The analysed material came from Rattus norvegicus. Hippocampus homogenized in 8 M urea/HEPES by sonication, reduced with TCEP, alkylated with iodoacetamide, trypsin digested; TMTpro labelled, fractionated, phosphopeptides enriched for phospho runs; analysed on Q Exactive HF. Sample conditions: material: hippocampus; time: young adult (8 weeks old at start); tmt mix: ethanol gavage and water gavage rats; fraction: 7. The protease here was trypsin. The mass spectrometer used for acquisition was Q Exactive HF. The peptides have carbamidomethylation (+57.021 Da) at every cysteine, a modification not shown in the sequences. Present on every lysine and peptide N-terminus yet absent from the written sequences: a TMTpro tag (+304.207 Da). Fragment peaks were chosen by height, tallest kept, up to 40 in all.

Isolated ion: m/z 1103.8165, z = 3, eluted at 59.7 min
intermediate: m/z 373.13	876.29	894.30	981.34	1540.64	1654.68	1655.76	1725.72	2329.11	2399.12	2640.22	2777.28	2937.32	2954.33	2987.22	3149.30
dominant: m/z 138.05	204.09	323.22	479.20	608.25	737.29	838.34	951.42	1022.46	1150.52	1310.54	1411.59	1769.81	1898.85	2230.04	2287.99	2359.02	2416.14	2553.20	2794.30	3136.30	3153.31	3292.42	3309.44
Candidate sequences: {"Q[Ammonia-loss]EDCPGSHSVSLANETCQALTEEGSCR": "unlikely"}
Fragment matches:
m/z 479.20: y4
m/z 608.25: y5
m/z 737.29: y6
m/z 838.34: y7
m/z 951.42: y8
m/z 1022.46: y9
m/z 1150.52: y10
m/z 1310.54: y11
m/z 1411.59: y12
m/z 1540.64: y13
m/z 1654.68: y14
m/z 1725.72: y15
m/z 1655.76: b13
m/z 1769.81: b14
m/z 1898.85: b15
m/z 2287.99: b18
m/z 2359.02: b19
m/z 3309.44: prec